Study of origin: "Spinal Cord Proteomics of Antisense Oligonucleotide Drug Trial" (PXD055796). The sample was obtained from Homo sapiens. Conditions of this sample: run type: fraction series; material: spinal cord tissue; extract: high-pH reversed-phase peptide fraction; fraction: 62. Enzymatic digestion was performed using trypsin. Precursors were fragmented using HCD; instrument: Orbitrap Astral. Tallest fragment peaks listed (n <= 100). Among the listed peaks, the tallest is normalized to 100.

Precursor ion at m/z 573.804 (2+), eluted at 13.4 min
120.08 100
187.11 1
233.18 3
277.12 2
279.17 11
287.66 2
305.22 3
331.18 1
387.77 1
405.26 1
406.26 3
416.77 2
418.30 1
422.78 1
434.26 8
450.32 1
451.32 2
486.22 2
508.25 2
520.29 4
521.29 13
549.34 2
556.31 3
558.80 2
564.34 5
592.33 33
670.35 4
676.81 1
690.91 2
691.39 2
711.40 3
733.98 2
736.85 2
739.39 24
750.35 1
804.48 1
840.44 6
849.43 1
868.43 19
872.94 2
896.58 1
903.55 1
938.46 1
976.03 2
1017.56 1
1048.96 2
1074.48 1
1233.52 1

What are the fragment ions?
y(2)+ +FL at 279.17, b(1)+ +[TMTpro]-E at 434.26, b(2)+ +S at 521.29, b(3)+ +A at 592.33, b(4)+ +F at 739.39, b(5)+ +E at 868.43, a(1)+ at 406.26, a(3)+ at 564.34, a(4)+ at 711.40, a(5)+ at 840.44, internal-FE at 277.12, imm. F at 120.08

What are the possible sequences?
[TMTpro]-ESAFEFL, 85%

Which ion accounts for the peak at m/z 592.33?
m/z 592.33 represents b(3)+, namely the first 3 residues (ESA), charge 1+.

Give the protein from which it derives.
Malate dehydrogenase, cytoplasmic (MDH1, P40925), residues 325 to 331.

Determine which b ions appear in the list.
b1, b2, b3, b4 and b5.

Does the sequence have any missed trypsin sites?
No missed sites.